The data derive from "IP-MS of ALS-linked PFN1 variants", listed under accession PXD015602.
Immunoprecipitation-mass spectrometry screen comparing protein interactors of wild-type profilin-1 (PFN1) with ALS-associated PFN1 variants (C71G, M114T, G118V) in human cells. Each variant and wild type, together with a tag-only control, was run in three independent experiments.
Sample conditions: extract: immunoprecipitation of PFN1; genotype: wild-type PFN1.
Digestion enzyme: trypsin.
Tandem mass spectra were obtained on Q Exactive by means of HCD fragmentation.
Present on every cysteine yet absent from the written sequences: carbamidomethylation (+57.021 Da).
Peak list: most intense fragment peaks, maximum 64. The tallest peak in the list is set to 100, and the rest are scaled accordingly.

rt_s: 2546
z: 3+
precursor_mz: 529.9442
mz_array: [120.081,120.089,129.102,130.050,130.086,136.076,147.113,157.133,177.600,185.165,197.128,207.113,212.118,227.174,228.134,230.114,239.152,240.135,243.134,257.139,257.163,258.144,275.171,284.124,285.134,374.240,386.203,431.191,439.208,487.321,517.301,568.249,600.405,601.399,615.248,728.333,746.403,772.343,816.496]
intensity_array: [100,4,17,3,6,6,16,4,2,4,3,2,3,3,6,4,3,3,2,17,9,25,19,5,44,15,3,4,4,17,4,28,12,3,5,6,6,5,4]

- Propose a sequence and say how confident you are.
  #1 HFPGEFGSEILVQK (0.99)

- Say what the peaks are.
  147.113 = y1, 275.171 = y2, 374.240 = y3, 487.321 = y4, 600.405 = y5, 816.496 = y7, 285.134 = b2, 439.208 = b4, 568.249 = b5, 772.343 = b7, 129.102 = y1-18, 130.086 = y1-17, 257.163 = y2-18, 258.144 = y2-17, 257.139 = a2, 227.174 = IL internal, 228.134 = VQ internal, 243.134 = EI internal, 284.124 = PGE internal, 431.191 = FPGE internal, 120.081 = imm. F

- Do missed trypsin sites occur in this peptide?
  Missed sites: 0.

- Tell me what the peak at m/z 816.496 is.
  What appears at m/z 816.496 is y7, namely the last 7 residues (SEILVQK), charge 1+.

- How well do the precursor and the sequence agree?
  Calculated m/z: 529.9437; error: +0.9 ppm.

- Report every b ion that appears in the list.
  b2, b4, b5 and b7.